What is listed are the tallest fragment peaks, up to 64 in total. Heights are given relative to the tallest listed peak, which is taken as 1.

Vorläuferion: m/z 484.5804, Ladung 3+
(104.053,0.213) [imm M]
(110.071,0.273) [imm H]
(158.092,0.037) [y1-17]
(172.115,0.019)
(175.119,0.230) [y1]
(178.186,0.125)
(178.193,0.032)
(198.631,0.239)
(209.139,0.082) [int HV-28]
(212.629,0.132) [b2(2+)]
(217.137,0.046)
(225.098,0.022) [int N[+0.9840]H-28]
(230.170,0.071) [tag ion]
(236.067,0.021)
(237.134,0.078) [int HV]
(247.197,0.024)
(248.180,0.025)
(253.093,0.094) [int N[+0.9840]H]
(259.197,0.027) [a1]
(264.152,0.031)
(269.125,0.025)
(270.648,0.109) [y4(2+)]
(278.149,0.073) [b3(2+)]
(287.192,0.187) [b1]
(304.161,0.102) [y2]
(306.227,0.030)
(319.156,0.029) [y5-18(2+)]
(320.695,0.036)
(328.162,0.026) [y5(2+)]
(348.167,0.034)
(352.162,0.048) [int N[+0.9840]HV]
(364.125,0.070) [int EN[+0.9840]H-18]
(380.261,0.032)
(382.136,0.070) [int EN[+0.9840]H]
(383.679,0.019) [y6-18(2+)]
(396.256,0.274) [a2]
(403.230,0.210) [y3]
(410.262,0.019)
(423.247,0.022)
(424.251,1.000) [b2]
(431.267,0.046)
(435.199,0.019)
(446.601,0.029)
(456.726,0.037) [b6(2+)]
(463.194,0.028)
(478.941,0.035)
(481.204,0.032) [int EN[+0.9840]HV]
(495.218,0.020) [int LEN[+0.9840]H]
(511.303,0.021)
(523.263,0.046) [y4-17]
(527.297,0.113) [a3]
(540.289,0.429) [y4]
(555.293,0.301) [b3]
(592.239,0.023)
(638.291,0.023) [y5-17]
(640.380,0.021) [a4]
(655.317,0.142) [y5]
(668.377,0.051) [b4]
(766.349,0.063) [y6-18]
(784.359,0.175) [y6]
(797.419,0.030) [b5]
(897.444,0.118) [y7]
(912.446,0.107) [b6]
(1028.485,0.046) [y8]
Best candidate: [+229.1629]-GHMLEN[+0.9840]HVER (99%)
PTMs: a TMT 6/10/11-plex tag on the N-terminus and deamidation on N6; Elemental formula: C58[13C]4H99N18[15N]O19S; Monoisotopic mass: 1450.7190 Da; Mass error: +0.3 ppm; Explained intensity: 84%; Backbone bonds with an ion: 9 of 9; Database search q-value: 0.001; Protein: Inter-alpha-trypsin inhibitor heavy chain H1 (ITIH1, P19827); Location: 555-564; Protein's organism: Homo sapiens; Observed mass: 1450.719 Da; Order not fixed by the main ion series: none

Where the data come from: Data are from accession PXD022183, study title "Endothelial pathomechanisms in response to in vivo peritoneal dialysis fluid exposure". The sample is from Homo sapiens. Enzyme used for proteolysis: trypsin. Spectra were recorded on Q Exactive using HCD fragmentation.